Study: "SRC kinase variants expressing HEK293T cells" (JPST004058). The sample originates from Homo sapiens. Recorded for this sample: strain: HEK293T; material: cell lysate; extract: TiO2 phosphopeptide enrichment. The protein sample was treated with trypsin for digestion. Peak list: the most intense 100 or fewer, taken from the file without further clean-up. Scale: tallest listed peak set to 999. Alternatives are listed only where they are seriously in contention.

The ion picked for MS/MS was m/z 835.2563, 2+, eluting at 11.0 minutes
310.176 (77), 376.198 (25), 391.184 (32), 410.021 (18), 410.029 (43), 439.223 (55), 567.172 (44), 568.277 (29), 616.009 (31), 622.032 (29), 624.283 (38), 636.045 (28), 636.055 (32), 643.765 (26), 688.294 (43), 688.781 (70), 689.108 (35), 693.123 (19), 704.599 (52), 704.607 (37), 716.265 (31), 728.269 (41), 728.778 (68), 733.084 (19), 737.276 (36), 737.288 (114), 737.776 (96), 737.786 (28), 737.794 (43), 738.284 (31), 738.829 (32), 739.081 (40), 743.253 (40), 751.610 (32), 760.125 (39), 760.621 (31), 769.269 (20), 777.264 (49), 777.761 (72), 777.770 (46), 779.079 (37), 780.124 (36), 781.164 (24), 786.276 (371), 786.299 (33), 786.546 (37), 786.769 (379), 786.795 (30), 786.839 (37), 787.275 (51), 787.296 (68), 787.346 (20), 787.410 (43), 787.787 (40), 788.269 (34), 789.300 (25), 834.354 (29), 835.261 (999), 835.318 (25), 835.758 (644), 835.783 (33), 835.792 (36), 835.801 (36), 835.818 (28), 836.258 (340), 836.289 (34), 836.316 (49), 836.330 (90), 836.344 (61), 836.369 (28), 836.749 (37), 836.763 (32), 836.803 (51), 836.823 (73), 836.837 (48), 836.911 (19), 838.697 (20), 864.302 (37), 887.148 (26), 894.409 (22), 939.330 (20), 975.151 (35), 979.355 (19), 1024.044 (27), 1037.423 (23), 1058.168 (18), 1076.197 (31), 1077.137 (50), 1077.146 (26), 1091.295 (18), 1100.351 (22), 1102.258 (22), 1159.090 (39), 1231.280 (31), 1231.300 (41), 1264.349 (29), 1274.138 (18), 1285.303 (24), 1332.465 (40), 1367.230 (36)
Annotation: nothing assigned
Best candidate: no confident match
Observed mass: 1668.498 Da